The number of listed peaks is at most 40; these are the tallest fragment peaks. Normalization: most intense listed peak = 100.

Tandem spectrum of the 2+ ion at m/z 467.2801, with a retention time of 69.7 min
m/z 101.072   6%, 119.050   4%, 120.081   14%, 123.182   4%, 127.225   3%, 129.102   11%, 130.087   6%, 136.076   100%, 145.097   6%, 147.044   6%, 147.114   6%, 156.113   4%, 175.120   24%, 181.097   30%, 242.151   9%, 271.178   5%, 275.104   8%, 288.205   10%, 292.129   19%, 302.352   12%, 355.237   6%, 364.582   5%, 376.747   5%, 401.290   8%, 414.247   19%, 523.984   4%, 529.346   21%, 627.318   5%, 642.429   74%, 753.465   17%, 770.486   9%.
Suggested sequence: YQLQIIR
Chance of being right: 99%
Modified residues: none
Calculated mass: 932.5444 Da
Precursor error: +1.4 ppm
Matched intensity: 69%
Bonds covered: 6 of 6
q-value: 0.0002
Residues the ladder does not order: none
Identified fragments:
101.072,immonium Q
136.076,immonium Y
175.120,y1
242.151,int(QL)
271.178,y2-NH3
275.104,b2-NH3
288.205,y2
292.129,b2
355.237,int(LQI)
401.290,y3
529.346,y4
642.429,y5
753.465,y6-NH3
770.486,y6

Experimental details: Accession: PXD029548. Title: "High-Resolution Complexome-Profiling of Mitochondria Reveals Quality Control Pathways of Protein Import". The sample is from Saccharomyces cerevisiae. Mitochondria (1 mg) isolated by differential centrifugation, solubilised in 1% digitonin, separated by blue native gradient PAGE, cryo-sliced (300 µm); slices digested and analysed by LC-MS/MS on an Orbitrap Exploris 480. Sample conditions: material: isolated mitochondria; extract: digitonin-solubilised protein complexes, blue native gel slice; fraction: gel slice 113. Digested with trypsin. Spectrometer: Orbitrap Exploris 480.